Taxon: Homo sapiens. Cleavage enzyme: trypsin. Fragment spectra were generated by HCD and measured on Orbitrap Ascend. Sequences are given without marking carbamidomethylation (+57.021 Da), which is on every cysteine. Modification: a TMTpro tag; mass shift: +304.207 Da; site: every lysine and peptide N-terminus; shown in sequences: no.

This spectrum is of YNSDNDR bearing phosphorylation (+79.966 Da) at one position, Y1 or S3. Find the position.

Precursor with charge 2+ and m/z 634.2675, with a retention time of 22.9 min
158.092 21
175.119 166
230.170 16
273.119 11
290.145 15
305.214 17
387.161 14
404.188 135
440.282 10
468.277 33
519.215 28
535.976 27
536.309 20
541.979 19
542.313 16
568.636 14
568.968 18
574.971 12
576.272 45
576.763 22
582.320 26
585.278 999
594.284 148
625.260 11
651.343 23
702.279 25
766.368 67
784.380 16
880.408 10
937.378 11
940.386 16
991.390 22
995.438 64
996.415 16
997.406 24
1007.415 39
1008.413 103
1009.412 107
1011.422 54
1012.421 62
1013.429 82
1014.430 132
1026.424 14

Modification site S3, peptide YNS(+79.97)DNDR. ion(s): b1 at 468.277 and b2 at 582.320 | fits: S3 | does not fit: Y1.

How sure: almost certain, 99%
Annotation: y1-NH3 (158.092); y1 (175.119); y2-NH3 (273.119); y2 (290.145); intact tag (305.214); y3-NH3 (387.161); y3 (404.188); a1 (440.282); b1 (468.277); y4 (519.215); b2 (582.320); prec-H3PO4++ (585.278); prec-H2O++ (625.260); b3-H3PO4 (651.343); y6-H3PO4 (702.279); b4-H3PO4 (766.368); b5-H3PO4 (880.408); b6-H3PO4 (995.438)